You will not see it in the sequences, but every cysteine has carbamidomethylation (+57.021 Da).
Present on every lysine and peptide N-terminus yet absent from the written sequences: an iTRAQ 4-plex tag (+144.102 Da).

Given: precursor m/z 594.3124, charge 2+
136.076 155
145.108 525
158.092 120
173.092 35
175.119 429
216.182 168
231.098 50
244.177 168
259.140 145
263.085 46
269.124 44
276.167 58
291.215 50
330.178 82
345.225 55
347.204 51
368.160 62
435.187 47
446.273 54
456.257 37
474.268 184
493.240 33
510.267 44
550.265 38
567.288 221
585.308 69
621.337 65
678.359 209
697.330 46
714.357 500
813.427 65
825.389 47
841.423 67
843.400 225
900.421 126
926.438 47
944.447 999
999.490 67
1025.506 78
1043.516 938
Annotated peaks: 136.076 imm(Y); 145.108 tag ion; 158.092 y1-NH3; 173.092 AT internal; 175.119 y1; 216.182 a1; 231.098 TE internal; 244.177 b1; 259.140 y2-NH3; 276.167 y2; 330.178 y3-NH3; 345.225 b2; 347.204 y3; 368.160 FGY internal; 435.187 TEFG internal; 446.273 a3; 456.257 b3-H2O; 474.268 b3; 493.240 y4-NH3; 510.267 y4; 550.265 y5-NH3; 567.288 y5; 585.308 precursor-H2O^2; 621.337 b4; 678.359 b5; 697.330 y6-NH3; 714.357 y6; 813.427 a6; 825.389 y7-H2O; 841.423 b6; 843.400 y7; 926.438 y8-H2O; 944.447 y8
Peptide matches:
#1 VTEFGYATR [99%]
Mods: only the fixed ones
Molecular formula: C51[13C]3H82N13[15N]O16
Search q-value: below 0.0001
Protein match: Sperm-associated microtubule inner protein 5 (Spmip5, Q9CQT6)
Taxon: Mus musculus
Neutral mass: 1186.610 Da

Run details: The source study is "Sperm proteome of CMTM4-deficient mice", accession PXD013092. Organism of origin: Mus musculus. The sample: material: sperm; itraq mix: Cmtm4 knockout and wild type. Digestion protease: trypsin. For these measurements the instrument was Q Exactive.